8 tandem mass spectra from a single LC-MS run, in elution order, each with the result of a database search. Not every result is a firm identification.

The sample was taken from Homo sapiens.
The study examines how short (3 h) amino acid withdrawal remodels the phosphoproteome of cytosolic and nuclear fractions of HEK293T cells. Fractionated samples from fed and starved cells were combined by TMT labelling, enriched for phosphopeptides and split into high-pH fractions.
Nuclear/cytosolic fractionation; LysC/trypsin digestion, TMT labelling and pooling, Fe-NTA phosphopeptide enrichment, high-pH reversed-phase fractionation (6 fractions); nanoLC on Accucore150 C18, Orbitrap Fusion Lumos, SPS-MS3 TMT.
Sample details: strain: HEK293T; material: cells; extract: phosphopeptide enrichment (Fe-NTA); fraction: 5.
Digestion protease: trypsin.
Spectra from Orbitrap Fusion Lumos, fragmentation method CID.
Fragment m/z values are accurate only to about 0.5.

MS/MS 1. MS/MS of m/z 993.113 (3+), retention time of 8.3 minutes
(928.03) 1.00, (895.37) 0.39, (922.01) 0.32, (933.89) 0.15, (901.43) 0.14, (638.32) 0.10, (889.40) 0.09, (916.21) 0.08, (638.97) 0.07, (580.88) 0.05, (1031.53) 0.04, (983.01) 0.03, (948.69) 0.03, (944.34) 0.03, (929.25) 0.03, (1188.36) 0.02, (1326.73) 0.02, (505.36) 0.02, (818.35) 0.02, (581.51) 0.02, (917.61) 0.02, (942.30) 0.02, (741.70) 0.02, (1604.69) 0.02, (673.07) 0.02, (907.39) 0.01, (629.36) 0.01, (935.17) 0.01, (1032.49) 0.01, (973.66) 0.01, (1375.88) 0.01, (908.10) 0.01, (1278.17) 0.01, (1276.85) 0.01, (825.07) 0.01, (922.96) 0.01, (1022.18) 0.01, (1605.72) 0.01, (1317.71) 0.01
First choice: (tmt)-TK(tmt)K(tmt)DDS(ph)HS(ph)AEDS(ph)EDEK(tmt) [0.55] / (tmt)-T(ph)K(tmt)K(tmt)DDSHS(ph)AEDS(ph)EDEK(tmt) [0.30] / (tmt)-T(ph)K(tmt)K(tmt)DDS(ph)HSAEDS(ph)EDEK(tmt) [0.05]
These differ only in where the modification sits.
Precursor neutral mass: 2976.317 Da
Labelled peaks (first sequence): 505.36 is y2 | 638.32 is b5 2+ | 818.35 is y5-H3PO4 | 916.21 is y5 | 1188.36 is b14-H3PO4 2+ | 1604.69 is y11-H3PO4 | 1605.72 is y11-H3PO4 isotope

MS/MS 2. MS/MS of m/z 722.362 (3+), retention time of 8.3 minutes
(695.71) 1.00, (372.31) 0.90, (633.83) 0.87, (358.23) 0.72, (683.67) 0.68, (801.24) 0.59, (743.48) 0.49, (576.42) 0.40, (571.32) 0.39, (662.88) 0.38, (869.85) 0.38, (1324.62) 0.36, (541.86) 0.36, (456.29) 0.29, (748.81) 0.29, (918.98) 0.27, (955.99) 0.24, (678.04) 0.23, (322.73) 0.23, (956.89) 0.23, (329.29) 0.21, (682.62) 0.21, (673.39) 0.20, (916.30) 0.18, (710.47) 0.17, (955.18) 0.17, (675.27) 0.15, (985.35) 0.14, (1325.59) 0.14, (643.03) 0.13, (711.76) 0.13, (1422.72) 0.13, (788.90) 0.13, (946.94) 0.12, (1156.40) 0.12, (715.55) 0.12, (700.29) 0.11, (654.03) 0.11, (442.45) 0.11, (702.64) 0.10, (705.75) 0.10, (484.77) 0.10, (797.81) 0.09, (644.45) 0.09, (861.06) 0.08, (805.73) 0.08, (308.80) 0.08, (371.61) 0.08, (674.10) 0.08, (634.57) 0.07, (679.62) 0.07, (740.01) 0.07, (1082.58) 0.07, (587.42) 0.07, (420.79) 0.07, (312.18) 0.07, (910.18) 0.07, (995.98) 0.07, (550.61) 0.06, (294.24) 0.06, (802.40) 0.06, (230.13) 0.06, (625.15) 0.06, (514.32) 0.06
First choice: (tmt)-K(tmt)GVPAGNS(ph)DTEGGQPGR [0.99]
Molecular formula: C81[13C]8H148N25[15N]2O33P
Intensity explained: 59%
Bond coverage: 14 of 16
Precursor neutral mass: 2164.064 Da
Labelled peaks: 294.24 is b1 2+ | 312.18 is y3-NH3 | 322.73 is b2 2+ | 329.29 is y3 | 372.31 is b3 2+ | 420.79 is b4 2+ | 456.29 is b5 2+ | 484.77 is b6 2+ | 514.32 is y5 | 541.86 is b7 2+ or y10 2+ | 550.61 is y11-H3PO4 2+ | 571.32 is y6 | 576.42 is b8-H3PO4 2+ | 587.42 is b1 | 625.15 is b8 2+ | 633.83 is b9-H3PO4 2+ | 644.45 is b2 | 662.88 is y14-H3PO4 2+ or y13 2+ | 674.10 is b9-H2O 2+ | 700.29 is y7 | 711.76 is y14 2+ | 715.55 is a3 | 743.48 is b3 | 748.81 is b11-H3PO4 2+ | 788.90 is b11-H2O 2+ | 797.81 is b11 2+ | 801.24 is y8 | 802.40 is y8 isotope | 869.85 is b14-H3PO4 2+ | 910.18 is b14-H2O 2+ | 916.30 is y9 | 918.98 is b14 2+ or b15-H3PO4 2+ | 946.94 is b16-H3PO4 2+ | 985.35 is y10-H3PO4 | 995.98 is b16 2+ | 1082.58 is b7 | 1156.40 is y12-H3PO4 | 1422.72 is y14

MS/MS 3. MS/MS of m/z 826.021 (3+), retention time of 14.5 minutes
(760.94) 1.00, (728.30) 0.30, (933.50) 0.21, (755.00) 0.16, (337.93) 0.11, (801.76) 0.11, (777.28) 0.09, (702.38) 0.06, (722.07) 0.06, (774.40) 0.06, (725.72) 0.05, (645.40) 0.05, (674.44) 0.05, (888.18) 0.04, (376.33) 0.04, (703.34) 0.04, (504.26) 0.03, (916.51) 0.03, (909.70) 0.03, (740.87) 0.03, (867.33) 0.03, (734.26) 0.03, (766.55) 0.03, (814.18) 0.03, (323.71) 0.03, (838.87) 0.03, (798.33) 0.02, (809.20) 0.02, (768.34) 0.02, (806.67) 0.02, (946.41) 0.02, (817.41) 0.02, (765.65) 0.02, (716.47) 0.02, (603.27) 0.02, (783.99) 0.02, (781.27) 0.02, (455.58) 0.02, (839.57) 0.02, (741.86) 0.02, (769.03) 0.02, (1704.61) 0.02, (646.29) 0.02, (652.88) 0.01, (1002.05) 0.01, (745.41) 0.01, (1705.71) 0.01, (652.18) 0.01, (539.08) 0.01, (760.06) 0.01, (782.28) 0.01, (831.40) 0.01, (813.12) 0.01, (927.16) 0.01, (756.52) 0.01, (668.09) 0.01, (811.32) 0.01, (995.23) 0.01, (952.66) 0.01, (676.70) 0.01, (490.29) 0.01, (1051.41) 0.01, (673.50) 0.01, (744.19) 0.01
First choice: (tmt)-SK(tmt)PS(ph)S(ph)S(ph)EEDEGPGDK(tmt) [0.90]
Molecular formula: C85[13C]12H160N20[15N]3O45P3
Intensity explained: 48%
Bond coverage: 5 of 14
Precursor neutral mass: 2475.041 Da
Labelled peaks: 337.93 is b2 2+ | 376.33 is y1 | 504.26 is b5-H3PO4 2+ | 645.40 is y4 | 646.29 is y4 isotope | 674.44 is b2 | 702.38 is y5 | 703.34 is y5 isotope | 760.94 is y11-H2O 2+ | 774.40 is b9-H3PO4 2+ | 838.87 is b10-H3PO4 2+ | 867.33 is b11-H3PO4 2+ | 888.18 is b10 2+ | 946.41 is y7 | 1704.61 is y13-H3PO4

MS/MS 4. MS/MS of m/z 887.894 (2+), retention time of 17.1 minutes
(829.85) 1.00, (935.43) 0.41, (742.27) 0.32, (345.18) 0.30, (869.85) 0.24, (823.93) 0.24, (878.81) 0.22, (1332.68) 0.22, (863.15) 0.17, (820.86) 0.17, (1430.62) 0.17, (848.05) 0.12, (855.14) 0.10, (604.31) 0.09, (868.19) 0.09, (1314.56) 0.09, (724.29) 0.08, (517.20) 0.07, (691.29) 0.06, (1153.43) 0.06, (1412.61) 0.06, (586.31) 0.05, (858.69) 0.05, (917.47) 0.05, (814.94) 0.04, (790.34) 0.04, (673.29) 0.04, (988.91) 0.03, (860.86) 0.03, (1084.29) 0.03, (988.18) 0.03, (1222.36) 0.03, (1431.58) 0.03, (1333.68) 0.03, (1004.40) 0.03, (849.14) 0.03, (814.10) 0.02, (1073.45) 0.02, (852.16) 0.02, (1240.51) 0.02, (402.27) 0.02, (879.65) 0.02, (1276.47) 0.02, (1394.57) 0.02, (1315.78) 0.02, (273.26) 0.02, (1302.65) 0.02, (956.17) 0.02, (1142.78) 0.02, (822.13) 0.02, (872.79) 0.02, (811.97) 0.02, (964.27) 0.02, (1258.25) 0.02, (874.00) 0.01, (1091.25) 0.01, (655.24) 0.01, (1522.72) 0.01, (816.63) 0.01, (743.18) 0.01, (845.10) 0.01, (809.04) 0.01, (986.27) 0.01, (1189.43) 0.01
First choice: (tmt)-N(deam)GPSSS(ph)PFSSPASSR [0.85]
Molecular formula: C68[13C]4H113N19[15N]O30P
Intensity explained: 41%
Bond coverage: 5 of 14
Precursor neutral mass: 1773.773 Da
Labelled peaks: 345.18 is b1 | 517.20 is y5 | 604.31 is y6 | 691.29 is y7 | 742.27 is b6-H3PO4 | 743.18 is b6-H3PO4 isotope | 878.81 is precursor-H2O 2+ | 917.47 is y9-H2O | 935.43 is y9 | 1004.40 is y10-H3PO4 | 1073.45 is b9-H3PO4 | 1153.43 is b9-H2O | 1240.51 is b10-H2O | 1332.68 is y14-H3PO4 | 1333.68 is y14-H3PO4 isotope | 1412.61 is y14-H2O | 1430.62 is y14 | 1431.58 is y14 isotope

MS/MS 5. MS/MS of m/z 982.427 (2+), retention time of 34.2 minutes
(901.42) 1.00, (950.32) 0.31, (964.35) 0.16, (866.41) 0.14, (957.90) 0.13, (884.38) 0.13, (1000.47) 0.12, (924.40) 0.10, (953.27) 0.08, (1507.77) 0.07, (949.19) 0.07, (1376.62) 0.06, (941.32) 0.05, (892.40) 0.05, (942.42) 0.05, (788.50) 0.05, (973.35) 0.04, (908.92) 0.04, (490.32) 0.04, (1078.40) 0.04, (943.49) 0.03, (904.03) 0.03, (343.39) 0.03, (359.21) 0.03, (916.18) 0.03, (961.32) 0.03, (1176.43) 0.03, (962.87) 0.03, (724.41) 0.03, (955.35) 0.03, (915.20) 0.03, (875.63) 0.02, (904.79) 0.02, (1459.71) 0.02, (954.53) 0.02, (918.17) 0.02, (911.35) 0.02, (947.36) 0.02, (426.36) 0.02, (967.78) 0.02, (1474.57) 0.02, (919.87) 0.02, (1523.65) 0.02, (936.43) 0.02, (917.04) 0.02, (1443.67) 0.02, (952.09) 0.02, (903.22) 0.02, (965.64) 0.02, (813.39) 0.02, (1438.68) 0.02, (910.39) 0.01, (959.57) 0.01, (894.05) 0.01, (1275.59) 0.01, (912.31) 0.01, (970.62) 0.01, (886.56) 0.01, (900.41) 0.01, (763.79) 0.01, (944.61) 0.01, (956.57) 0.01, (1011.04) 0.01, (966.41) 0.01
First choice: (tmt)-LM(ox)PSNPDSGMYS(ph)PSR [0.80]
Precursor neutral mass: 1962.839 Da
Labelled peaks: 343.39 is b1 | 359.21 is y3 | 490.32 is b2 | 788.50 is b5 | 866.41 is y8-H3PO4 | 947.36 is y8-NH3 | 964.35 is y8 | 973.35 is precursor-H2O 2+ | 1000.47 is b7 | 1078.40 is y10-H3PO4 | 1176.43 is y10 | 1275.59 is b10 | 1376.62 is y13-H3PO4 | 1438.68 is b11 | 1507.77 is b12-H3PO4 | 1523.65 is y14-H3PO4

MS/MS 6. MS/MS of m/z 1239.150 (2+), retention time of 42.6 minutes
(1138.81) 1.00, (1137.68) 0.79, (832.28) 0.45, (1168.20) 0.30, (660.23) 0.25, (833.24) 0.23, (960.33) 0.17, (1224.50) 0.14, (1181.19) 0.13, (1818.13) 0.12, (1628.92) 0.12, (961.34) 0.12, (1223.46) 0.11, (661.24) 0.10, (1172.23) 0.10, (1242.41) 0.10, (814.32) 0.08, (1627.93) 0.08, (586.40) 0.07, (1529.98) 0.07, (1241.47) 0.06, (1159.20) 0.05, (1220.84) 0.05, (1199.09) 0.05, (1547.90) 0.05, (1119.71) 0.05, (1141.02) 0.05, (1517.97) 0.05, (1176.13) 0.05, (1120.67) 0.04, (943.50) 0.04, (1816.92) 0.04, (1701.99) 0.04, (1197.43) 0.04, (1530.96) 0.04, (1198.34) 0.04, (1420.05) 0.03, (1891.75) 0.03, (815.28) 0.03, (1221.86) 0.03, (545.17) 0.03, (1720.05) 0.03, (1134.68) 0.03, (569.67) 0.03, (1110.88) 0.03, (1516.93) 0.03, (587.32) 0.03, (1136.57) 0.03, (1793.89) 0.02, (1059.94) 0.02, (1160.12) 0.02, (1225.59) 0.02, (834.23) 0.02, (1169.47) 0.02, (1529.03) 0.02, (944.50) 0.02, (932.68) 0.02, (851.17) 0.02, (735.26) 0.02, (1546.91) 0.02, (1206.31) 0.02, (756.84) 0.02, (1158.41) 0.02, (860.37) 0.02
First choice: (tmt)-EGEDGDQPTT(ph)PPK(tmt)PLK(tmt) as its M+1 isotope [0.65] / (tmt)-EGEDGDQ(deam)PTT(ph)PPK(tmt)PLK(tmt) [0.35]
A deamidated peptide is hard to tell from a heavier isotope of the unmodified one.
Precursor neutral mass: 2476.285 Da (M+1 peak)
Labelled peaks (first sequence): 545.17 is b3 | 586.40 is y3 | 587.32 is y3 isotope | 660.23 is b4 | 661.24 is b4 isotope | 814.32 is b6-H2O | 832.28 is b6 | 833.24 is b6 isotope | 960.33 is b7 | 961.34 is b7 isotope | 1119.71 is y6-H2O | 1137.68 is y6 | 1158.41 is b9 | 1220.84 is y7-H3PO4 | 1221.86 is y7-H3PO4 isotope | 1241.47 is b10-H3PO4 | 1516.93 is y9 | 1546.91 is y10-H3PO4 | 1627.93 is y10-NH3 | 1816.92 is y12

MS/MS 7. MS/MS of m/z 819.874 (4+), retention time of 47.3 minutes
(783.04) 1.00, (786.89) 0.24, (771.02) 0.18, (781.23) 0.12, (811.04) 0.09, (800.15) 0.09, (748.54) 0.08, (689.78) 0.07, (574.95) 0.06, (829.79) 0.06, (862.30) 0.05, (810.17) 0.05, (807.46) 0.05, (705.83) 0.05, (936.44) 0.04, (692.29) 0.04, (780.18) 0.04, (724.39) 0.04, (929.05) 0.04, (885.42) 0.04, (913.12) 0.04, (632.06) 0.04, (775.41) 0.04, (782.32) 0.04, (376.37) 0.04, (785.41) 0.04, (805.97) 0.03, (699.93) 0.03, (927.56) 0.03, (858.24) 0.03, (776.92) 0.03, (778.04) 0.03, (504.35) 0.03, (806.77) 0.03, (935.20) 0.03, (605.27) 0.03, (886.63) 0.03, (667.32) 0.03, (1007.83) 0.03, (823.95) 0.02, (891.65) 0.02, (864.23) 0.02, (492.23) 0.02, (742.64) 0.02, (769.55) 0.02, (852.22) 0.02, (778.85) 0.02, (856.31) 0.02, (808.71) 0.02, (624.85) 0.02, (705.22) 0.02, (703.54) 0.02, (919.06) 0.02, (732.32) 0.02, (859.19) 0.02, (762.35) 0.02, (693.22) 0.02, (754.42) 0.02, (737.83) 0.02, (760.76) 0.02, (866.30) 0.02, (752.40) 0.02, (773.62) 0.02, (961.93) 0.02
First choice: (tmt)-FDALK(tmt)DDDS(ph)GDHDQNEEN(deam)STQK(tmt) [0.60] / (tmt)-FDALK(tmt)DDDS(ph)GDHDQN(deam)EENSTQK(tmt) [0.20] / (tmt)-FDALK(tmt)DDDS(ph)GDHDQ(deam)NEENSTQK(tmt) [0.05]
Precursor neutral mass: 3275.467 Da
Labelled peaks (first sequence): 376.37 is y1 | 492.23 is b2 | 504.35 is y2 | 724.39 is b9-H3PO4 2+ | 781.23 is b16 3+ | 807.46 is y5

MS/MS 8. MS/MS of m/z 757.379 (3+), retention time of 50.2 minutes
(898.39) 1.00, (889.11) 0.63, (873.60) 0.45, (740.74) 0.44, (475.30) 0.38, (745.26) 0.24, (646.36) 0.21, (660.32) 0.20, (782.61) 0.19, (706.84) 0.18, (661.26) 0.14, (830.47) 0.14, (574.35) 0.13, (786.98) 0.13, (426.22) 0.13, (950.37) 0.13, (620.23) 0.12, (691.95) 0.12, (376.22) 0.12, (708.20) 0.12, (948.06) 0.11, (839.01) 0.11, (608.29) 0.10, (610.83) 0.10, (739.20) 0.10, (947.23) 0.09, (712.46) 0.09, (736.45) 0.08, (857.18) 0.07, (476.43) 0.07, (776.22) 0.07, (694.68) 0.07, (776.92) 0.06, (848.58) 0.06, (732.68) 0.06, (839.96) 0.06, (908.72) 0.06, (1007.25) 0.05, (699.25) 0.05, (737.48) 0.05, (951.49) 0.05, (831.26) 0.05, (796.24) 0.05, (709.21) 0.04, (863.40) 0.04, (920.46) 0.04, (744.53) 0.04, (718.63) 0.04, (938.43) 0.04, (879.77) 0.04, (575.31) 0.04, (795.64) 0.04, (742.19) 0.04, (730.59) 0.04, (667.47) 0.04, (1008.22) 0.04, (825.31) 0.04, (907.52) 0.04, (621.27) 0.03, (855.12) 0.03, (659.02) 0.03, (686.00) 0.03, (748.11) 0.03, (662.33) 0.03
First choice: (tmt)-RS(ph)SS(ph)ELNGVSTTSVVK(tmt) as its M+1 isotope [0.30] / (tmt)-RSS(ph)S(ph)ELNGVSTTSVVK(tmt) as its M+1 isotope [0.25] / (tmt)-RS(ph)S(ph)SELNGVSTTSVVK(tmt) as its M+1 isotope [0.25]
These differ only in where the modification sits.
Precursor neutral mass: 2269.115 Da (M+1 peak)
Labelled peaks (first sequence): 376.22 is y1 | 475.30 is y2 | 476.43 is y2 isotope | 574.35 is y3 | 575.31 is y3 isotope | 610.83 is b8 2+ or y10 2+ | 660.32 is b9 2+ | 667.47 is y11 2+ | 863.40 is y6 | 889.11 is b14-H2O 2+ | 898.39 is b14 2+ or b15-H3PO4 2+ | 950.37 is y7